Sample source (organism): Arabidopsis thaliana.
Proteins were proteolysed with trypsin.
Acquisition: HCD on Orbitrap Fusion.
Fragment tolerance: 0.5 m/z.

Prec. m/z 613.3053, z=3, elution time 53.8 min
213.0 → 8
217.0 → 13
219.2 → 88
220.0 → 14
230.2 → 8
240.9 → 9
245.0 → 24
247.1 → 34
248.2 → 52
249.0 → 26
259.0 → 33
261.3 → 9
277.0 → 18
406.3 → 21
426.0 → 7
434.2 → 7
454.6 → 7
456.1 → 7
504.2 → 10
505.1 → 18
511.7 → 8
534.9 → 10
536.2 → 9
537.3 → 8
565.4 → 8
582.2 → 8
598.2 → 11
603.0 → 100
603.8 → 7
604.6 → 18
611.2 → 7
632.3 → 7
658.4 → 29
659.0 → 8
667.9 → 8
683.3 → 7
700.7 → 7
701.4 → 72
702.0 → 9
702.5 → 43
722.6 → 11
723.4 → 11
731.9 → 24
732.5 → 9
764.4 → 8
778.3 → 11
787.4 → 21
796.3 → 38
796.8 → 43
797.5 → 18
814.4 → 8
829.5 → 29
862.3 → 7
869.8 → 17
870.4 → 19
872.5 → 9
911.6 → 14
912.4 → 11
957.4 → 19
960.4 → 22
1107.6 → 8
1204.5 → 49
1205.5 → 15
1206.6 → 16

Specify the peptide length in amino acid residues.
16 residues in total.

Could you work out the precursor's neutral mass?
It comes to 1836.894 Da, via (m/z − 1.00728) × 3.

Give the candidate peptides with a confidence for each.
- VFEEEPFMKPGLADTK, probability 0.99

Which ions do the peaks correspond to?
{"a2": 219.2, "y2-H2O": 230.2, "b2": 247.1, "y2": 248.2, "y8-H2O²⁺": 406.3, "y4": 434.2, "b4 or b8²⁺": 505.1, "y11²⁺": 603.0, "y12-H2O²⁺": 658.4, "y7-H2O": 683.3, "y7": 701.4, "y13²⁺": 731.9, "y14²⁺": 796.8, "y8": 829.5, "y15²⁺": 870.4, "y9": 960.4, "y10": 1107.6, "y11": 1204.5, "y11 M+1": 1205.5}

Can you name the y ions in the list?
y2, y4, y7, y8, y9, y10, y11, y13, y14 and y15.